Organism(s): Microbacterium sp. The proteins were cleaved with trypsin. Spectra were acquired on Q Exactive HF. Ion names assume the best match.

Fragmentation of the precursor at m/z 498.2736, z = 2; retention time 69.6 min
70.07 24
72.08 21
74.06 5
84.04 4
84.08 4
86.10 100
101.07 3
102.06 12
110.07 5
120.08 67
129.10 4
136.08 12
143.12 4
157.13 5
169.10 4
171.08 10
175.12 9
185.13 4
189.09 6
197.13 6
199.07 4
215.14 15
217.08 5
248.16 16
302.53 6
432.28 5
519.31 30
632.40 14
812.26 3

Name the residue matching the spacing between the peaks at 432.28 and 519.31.
The residue matching the gap of 87.03 is serine (S), residue mass 87.03.

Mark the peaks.
- imm T, 74.06
- imm E-H2O, 84.04
- imm K-NH3, 84.08
- imm L/I, 86.10
- a1+, 102.06
- imm F, 120.08
- y1-H2O+, 129.10
- int(AL-CO), 157.13
- int(AL), 185.13
- a2+, 189.09
- int(LT-H2O), 197.13
- b2-H2O+, 199.07
- int(LT), 215.14
- b2+, 217.08
- y2+, 248.16
- y4+, 432.28
- y5+, 519.31
- y6+, 632.40

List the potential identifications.
ESFLSALTK
ID confidence: 99%

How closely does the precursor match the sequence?
Error in ppm: -0.9 (calculated m/z 498.2740).

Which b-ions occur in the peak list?
b2.

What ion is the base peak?
Assignment for m/z 86.10: imm L/I, i.e. the immonium ion of leucine or isoleucine.

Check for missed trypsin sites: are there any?
Zero missed sites.